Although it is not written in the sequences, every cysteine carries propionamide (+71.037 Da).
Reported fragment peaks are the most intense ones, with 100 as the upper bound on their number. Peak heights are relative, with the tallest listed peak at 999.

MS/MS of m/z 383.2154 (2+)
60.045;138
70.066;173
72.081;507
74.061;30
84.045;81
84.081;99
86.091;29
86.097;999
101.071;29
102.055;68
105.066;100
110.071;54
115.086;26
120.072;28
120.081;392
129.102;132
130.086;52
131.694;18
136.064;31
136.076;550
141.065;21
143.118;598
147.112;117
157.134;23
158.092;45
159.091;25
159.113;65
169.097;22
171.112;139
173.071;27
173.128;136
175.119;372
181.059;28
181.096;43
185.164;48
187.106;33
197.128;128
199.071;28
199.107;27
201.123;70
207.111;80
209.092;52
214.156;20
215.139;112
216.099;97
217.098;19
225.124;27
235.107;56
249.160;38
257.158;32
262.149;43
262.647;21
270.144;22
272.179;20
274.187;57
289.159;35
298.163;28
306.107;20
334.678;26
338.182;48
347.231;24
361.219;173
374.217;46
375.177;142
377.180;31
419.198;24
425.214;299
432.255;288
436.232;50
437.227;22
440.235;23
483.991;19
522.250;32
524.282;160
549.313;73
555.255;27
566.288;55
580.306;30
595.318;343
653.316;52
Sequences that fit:
#1 GLYASVR	0.95
Modifications: none; Calculated mass: 764.4181 Da; Share of listed intensity explained: 55%; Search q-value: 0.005; Residues whose order the peaks leave open: G1-L2
Peak annotations:
86.097  immonium L/I
143.118  a2
136.076  immonium Y
72.081  immonium V
175.119  y1
595.318  y5
432.255  y4
361.219  y3
171.112  b2
60.045  immonium S
207.111  int. YA-CO
159.113  int. SV-CO
274.187  y2
235.107  int. YA
158.092  y1-NH3
289.159  y5-H2O^2
187.106  int. SV
257.158  y2-NH3
298.163  y5^2
169.097  int. SV-H2O

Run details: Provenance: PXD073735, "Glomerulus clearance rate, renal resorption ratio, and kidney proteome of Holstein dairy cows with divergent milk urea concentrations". Sample organism: Bos taurus. Experimental condition: strain: German Holstein; material: kidney cortex and medulla; medium: total mixed ration, 15% crude protein. Proteolysis was carried out with trypsin. These spectra were measured on Q Exactive HF.